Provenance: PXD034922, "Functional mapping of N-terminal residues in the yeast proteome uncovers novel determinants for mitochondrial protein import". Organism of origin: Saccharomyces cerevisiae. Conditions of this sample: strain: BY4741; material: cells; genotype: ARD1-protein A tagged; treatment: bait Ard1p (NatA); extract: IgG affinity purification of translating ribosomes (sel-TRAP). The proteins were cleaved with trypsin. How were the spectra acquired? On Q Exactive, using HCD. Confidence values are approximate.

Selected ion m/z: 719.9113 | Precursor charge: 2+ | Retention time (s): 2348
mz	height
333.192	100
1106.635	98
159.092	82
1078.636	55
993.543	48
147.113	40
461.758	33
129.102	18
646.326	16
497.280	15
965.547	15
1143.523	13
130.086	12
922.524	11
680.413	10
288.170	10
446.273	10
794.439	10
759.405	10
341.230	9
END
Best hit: RLAPELNQAIWK (confidence 0.99)
PTMs: none
Monoisotopic mass: 1437.8092 Da
Share of listed intensity explained: 94%
Bonds covered: 7 of 11
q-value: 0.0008
Neutral mass: 1437.808 Da
Specificity: one end was not made by the enzyme
Order not fixed by the main ion series: R1-A3, P4-L6
Labelled peaks: 147.11: y1 +K, 333.19: y2 +W, 446.27: y3 +I, 759.41: y6 +NQA, 341.23: b3 +RLA, 680.41: b6 +PEL, 794.44: b7 +N, 922.52: b8 +Q, 461.76: b8^2, 993.54: b9 +A, 497.28: b9^2, 1106.64: b10 +I, 129.10: y1-H2O, 130.09: y1-NH3, 965.55: a9, 1078.64: a10, 159.09: Imm-W